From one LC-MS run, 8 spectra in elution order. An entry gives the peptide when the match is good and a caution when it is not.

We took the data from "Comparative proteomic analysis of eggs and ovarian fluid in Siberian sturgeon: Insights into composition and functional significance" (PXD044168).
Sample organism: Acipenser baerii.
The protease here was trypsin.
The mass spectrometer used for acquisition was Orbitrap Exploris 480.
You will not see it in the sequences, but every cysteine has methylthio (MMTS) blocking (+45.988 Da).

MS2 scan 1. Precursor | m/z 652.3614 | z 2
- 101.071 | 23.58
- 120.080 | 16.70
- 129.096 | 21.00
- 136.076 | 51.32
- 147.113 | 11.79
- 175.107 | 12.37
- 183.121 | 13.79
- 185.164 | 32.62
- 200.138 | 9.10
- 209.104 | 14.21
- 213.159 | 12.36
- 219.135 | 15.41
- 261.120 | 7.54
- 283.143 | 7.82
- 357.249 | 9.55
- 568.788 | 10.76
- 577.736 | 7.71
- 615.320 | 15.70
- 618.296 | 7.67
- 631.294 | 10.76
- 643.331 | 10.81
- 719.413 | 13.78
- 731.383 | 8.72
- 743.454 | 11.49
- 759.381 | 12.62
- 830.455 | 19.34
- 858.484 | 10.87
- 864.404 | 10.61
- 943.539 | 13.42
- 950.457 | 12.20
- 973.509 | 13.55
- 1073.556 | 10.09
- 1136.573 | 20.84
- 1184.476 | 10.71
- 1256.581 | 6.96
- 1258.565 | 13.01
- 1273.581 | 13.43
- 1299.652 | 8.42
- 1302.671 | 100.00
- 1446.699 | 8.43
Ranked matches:
1) KMKDDLVPDIK picked at isotope +2 - 0.45
2) KALM[Oxidation]SSPQSPLK picked at isotope +1 - 0.05
Precursor neutral mass: 1302.708 Da (M+2 peak)
Peak annotations, taking the likeliest candidate: 147.113 [y1]; 618.296 [b5]; 731.383 [b6]; 830.455 [b7]

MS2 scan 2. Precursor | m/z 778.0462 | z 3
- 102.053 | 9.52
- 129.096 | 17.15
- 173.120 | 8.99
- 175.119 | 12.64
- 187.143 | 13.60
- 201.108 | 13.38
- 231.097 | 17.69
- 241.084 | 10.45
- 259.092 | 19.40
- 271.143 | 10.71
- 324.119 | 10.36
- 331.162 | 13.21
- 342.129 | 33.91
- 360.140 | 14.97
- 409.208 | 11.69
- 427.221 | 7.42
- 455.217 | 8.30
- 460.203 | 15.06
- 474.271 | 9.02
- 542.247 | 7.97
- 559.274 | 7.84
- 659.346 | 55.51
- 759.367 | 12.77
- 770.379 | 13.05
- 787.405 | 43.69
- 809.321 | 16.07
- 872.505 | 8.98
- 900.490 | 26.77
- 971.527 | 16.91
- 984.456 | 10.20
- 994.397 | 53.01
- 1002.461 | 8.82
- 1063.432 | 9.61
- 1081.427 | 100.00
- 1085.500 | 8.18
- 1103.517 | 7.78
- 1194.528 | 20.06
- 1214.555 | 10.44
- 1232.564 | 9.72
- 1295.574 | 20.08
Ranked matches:
1) EAIEAHSTYTEQALQGQAIDR picked at isotope +1 - 0.90
PTMs: none; Formula: C98H155N29O37; Theoretical neutral mass: 2330.1139 Da; Precursor neutral mass: 2331.117 Da (M+1 peak)
Peak annotations: 175.119 [y1]; 474.271 [y4]; 659.346 [y6]; 770.379 [y7-NH3]; 787.405 [y7]; 900.490 [y8]; 971.527 [y9]; 984.456 [b9-H2O]; 1002.461 [b9]; 1085.500 [b10-H2O]; 1103.517 [b10]

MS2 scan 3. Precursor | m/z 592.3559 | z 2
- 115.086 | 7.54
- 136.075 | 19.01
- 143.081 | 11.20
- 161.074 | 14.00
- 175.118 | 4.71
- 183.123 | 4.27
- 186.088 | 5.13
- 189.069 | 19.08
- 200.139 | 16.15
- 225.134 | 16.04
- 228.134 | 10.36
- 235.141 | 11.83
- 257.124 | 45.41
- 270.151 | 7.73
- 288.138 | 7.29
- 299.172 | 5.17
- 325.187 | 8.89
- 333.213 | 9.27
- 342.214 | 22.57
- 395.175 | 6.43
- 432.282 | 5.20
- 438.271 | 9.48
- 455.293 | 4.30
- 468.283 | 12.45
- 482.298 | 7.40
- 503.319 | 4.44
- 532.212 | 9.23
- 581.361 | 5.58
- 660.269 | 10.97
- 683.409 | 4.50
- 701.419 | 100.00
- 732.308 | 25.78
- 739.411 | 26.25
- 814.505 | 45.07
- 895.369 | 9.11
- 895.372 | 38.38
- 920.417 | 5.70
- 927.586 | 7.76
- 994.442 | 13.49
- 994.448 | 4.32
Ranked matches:
1) AANILPTAVVSK - 0.99
PTMs: none; Formula: C53H94N14O16; Theoretical neutral mass: 1182.6972 Da; Precursor neutral mass: 1182.697 Da
Peak annotations: 115.086 [a2]; 143.081 [b2]; 186.088 [internal AN]; 200.139 [internal NI-CO]; 228.134 [internal NI]; 257.124 [b3]; 299.172 [internal ANI]; 333.213 [y3]; 432.282 [y4]; 438.271 [internal NILP]; 455.293 [y9-H2O++]; 468.283 [internal PTAVV]; 503.319 [y5]; 683.409 [y7-H2O]; 701.419 [y7]; 814.505 [y8]; 927.586 [y9]

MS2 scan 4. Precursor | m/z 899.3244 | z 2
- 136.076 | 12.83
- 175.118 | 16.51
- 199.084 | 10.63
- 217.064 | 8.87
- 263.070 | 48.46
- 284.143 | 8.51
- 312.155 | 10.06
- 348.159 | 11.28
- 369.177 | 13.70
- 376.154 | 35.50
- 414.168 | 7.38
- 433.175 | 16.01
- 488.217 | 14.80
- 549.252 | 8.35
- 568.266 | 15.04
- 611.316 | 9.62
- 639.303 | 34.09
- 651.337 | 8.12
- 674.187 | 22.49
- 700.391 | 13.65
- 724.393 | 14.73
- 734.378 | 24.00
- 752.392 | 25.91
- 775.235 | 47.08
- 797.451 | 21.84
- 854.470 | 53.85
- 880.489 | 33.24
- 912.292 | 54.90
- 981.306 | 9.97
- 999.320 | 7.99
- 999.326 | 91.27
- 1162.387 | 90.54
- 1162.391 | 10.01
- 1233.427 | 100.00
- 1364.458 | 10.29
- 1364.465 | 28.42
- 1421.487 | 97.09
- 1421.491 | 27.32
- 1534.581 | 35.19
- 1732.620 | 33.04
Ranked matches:
1) M[Oxidation]DIGMAYSHTCSNCR picked at isotope +1 - 0.99
PTMs: oxidation on M1; Formula: C68H109N21O24S6; Theoretical neutral mass: 1795.6279 Da; Precursor neutral mass: 1796.634 Da (M+1 peak)
Peak annotations: 136.076 [imm(Y)]; 175.118 [y1]; 263.070 [b2]; 312.155 [b3-CH4SO]; 348.159 [a3]; 369.177 [b4-CH4SO]; 376.154 [b3]; 433.175 [b4]; 674.187 [y5]; 775.235 [y6]; 912.292 [y7]; 999.326 [y8]; 1162.391 [y9]; 1233.427 [y10]; 1364.465 [y11]; 1421.487 [y12]; 1534.581 [y13]

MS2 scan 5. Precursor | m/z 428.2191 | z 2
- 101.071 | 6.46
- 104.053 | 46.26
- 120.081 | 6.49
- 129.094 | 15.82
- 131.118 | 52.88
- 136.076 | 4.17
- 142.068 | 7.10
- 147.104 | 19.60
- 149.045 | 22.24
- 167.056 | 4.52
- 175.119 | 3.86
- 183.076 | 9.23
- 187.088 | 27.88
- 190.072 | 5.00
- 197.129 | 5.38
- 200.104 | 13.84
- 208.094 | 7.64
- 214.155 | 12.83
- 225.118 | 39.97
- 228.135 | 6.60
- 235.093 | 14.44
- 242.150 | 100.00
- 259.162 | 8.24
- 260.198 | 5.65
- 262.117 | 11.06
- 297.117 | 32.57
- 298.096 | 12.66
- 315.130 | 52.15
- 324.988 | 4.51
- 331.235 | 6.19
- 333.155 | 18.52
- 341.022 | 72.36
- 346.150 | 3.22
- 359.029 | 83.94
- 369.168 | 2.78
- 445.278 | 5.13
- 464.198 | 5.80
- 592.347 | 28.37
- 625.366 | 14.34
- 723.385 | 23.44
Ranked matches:
1) MMFNALK picked at isotope +1 - 0.90
PTMs: none; Formula: C38H63N9O9S2; Theoretical neutral mass: 853.4190 Da; Precursor neutral mass: 854.424 Da (M+1 peak)
Peak annotations: 104.053 [imm(M)]; 120.081 [imm(F)]; 235.093 [a2]; 260.198 [y2]; 331.235 [y3]; 445.278 [y4]; 592.347 [y5]; 723.385 [y6]

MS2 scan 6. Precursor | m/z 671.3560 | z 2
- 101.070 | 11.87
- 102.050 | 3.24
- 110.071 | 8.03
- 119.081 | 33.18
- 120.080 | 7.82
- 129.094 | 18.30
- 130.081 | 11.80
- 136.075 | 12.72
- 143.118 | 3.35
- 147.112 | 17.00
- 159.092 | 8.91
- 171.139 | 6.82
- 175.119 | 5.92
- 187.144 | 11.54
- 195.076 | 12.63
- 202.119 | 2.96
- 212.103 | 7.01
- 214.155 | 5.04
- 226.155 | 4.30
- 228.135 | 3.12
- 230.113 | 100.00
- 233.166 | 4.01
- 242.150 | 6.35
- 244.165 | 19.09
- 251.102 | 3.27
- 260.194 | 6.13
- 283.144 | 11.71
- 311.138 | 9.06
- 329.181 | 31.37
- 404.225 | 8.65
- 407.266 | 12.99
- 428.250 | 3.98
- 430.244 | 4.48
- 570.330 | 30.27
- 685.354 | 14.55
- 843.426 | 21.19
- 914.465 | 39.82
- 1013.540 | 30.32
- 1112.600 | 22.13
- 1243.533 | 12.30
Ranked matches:
1) TQVVAGTN[Deamidated]YFIK - 0.99
PTMs: deamidation on N8; Formula: C62H96N14O19; Theoretical neutral mass: 1340.6976 Da; Precursor neutral mass: 1340.697 Da
Peak annotations: 101.070 [imm(Q)]; 120.080 [imm(F)]; 136.075 [imm(Y)]; 147.112 [y1]; 202.119 [a2]; 212.103 [b2-H2O]; 228.135 [internal QV]; 230.113 [b2]; 260.194 [y2]; 283.144 [internal YF-CO]; 311.138 [internal YF]; 329.181 [b3]; 407.266 [y3]; 428.250 [b4]; 570.330 [y4]; 685.354 [y5]; 843.426 [y7]; 914.465 [y8]; 1013.540 [y9]; 1112.600 [y10]

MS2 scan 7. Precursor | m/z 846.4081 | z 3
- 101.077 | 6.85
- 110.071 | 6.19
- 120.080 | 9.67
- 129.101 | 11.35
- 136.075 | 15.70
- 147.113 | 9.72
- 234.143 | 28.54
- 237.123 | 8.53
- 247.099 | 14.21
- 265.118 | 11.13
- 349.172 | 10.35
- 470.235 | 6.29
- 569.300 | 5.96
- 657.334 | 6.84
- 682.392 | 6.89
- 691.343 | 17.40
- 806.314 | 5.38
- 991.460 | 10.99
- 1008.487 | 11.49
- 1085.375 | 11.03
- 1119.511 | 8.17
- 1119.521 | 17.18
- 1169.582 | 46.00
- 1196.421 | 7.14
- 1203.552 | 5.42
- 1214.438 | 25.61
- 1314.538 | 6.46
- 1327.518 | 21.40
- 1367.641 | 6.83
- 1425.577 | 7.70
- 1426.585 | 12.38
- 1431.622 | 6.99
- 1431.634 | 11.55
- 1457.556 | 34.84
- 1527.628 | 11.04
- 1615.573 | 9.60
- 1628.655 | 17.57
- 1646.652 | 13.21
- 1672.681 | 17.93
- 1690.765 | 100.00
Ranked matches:
1) KYEHVYGNQFTPCQLLVDHAK picked at isotope +1 - 0.90
PTMs: only the fixed ones; Formula: C114H170N30O32S2; Theoretical neutral mass: 2535.2039 Da; Precursor neutral mass: 2536.202 Da (M+1 peak)
Peak annotations: 110.071 [imm(H)]; 120.080 [imm(F)]; 129.101 [y1-H2O]; 136.075 [imm(Y)]; 147.113 [y1]; 470.235 [y4]; 569.300 [y5]; 657.334 [b5]; 682.392 [y6]; 991.460 [b8]; 1119.521 [b9]; 1169.582 [y10]; 1367.641 [b11]

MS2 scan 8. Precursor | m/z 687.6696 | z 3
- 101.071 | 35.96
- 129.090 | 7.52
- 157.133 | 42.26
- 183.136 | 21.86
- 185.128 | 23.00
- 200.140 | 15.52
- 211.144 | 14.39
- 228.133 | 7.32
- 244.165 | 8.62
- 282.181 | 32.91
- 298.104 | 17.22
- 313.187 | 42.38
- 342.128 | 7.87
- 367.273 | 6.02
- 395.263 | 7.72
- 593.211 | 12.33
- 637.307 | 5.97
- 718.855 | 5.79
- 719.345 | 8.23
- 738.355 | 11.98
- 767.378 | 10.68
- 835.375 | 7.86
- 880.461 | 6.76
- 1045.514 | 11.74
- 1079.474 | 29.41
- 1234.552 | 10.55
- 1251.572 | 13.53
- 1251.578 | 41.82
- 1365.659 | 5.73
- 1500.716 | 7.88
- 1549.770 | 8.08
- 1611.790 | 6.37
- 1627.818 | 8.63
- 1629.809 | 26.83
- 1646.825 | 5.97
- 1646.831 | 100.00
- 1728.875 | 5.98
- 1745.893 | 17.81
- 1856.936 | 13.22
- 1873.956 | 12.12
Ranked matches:
1) HRDEVTPEDVLSAAMYPK picked at isotope +3 - 0.85
PTMs: none; Formula: C89H140N24O30S; Theoretical neutral mass: 2056.9888 Da; Precursor neutral mass: 2059.987 Da (M+3 peak)
Peak annotations: 244.165 [y2]; 637.307 [b5]; 738.355 [b6]; 767.378 [y7]; 880.461 [y8]; 1079.474 [b9]